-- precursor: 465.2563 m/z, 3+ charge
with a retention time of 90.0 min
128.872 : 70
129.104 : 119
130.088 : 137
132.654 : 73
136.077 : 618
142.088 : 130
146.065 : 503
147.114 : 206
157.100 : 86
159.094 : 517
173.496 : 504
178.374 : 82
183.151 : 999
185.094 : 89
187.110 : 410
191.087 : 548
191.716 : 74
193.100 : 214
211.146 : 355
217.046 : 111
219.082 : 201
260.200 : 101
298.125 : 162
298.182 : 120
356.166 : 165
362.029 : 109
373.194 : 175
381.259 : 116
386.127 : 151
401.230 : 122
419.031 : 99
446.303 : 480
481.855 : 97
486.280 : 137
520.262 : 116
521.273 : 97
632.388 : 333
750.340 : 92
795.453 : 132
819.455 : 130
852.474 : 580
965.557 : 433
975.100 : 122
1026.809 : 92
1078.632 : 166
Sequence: MSPILGYWK[+58.0055]IK
Assignment confidence: moderate
Observed mass: 1392.747 Da
Explained peaks: [(147.114, "y1"), (260.200, "y2"), (446.303, "y3"), (632.388, "y4"), (795.453, "y5"), (852.474, "y6"), (965.557, "y7"), (1078.632, "y8"), (219.082, "b2"), (129.104, "y1-H2O"), (130.088, "y1-NH3"), (298.125, "b3-H2O"), (191.087, "a2"), (157.100, "int SP-CO"), (183.151, "int PI-CO"), (185.094, "int SP"), (211.146, "int PI"), (298.182, "int SPI"), (373.194, "int WK[+58.0055]"), (486.280, "int WK[+58.0055]I"), (520.262, "int LGYW"), (136.077, "immonium Y"), (159.094, "immonium W")]

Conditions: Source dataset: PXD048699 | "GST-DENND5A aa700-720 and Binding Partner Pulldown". The material is from Rattus norvegicus. Affinity pull-down from embryonic rat brain lysate using a GST-fusion of a DENND5A fragment (amino acids 700-720) to identify its binding partners, such as MUPP1 and PALS1. The digestion used trypsin. Acquired on Orbitrap Fusion.